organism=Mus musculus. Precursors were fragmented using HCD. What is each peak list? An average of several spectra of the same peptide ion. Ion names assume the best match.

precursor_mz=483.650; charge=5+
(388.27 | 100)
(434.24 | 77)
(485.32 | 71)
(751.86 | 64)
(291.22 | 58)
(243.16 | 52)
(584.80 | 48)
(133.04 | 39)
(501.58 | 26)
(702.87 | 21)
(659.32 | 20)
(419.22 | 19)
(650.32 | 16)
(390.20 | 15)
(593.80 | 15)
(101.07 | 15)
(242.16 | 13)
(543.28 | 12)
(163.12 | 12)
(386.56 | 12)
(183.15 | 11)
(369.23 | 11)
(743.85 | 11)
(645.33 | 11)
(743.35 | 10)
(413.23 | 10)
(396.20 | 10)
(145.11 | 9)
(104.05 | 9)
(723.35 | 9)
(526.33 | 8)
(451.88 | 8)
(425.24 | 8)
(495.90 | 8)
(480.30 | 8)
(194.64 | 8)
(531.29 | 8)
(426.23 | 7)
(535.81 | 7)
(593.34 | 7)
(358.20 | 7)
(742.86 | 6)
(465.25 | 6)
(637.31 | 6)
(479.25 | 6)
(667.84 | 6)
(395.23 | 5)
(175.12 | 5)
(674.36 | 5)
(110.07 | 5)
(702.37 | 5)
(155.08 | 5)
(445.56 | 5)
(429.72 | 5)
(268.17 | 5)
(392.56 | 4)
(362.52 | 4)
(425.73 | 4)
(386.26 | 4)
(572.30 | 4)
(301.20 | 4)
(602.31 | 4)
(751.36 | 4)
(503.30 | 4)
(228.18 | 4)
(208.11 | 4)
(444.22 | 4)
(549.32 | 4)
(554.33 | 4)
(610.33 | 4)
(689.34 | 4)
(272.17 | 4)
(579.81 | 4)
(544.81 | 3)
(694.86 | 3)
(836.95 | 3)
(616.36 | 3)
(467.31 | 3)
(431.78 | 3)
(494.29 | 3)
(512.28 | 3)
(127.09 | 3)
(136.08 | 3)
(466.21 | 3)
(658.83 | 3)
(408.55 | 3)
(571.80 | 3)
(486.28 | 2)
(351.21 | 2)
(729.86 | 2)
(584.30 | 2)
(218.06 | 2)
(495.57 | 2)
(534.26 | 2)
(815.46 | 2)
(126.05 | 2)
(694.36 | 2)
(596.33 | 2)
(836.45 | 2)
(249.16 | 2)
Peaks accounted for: 291.22: y(1) +K[iTRAQ4plex] | 388.27: y(2) +P | 194.64: y(2)++ | 485.32: y(3) +P | 243.16: y(3)++ | 702.37: y(5) +GC[Carbamidomethyl] | 815.46: y(6) +L | 429.72: b(5)++ | 479.25: b(6)++ +V | 543.28: b(7)++ +Q | 362.52: b(7)+++ | 593.80: b(8)++ +T | 396.20: b(8)+++ | 659.32: b(9)++ +M | 723.35: b(10)++ +Q | 751.86: b(11)++ +G | 501.58: b(11)+++ | 467.31: y(3)-H2O | 526.33: b(3)-H3PO4 | 494.29: b(7)-H3PO4++ | 544.81: b(8)-H3PO4++ | 584.80: b(8)-H2O++ | 610.33: b(9)-H3PO4++ | 650.32: b(9)-H2O++ | 674.36: b(10)-H3PO4++ | 702.87: b(11)-H3PO4++ | 742.86: b(11)-H2O++ | 743.35: b(11)-NH3++ | 836.45: b(14)-H3PO4++ | 127.09: internal GP-CO | 155.08: internal GP | 218.06: internal GC[Carbamidomethyl] | 268.17: internal GPL | 101.07: Q immonium | 104.05: M immonium | 110.07: H immonium | 133.04: C(cam) immonium | 145.11: cleaved tag | 743.85: b(11)-NH3++ M+1 | 836.95: b(14)-H3PO4++ M+1
Possible identities:
- [iTRAQ4plex]-RRS[Phospho]PHVQTMQGPLGC[Carbamidomethyl]PPK[iTRAQ4plex]: 99%
Modifications: an iTRAQ 4-plex tag on the N-terminus, phosphorylation on S3, carbamidomethylation on C15 and an iTRAQ 4-plex tag on K18; Molecular formula: C94[13C]6H169N32[15N]2O29PS2; Intensity explained: 64%; Protein: Plectin (Plec, Q9QXS1); Organism: Mus musculus; Order not fixed by the main ion series: R1-H5, G14-C15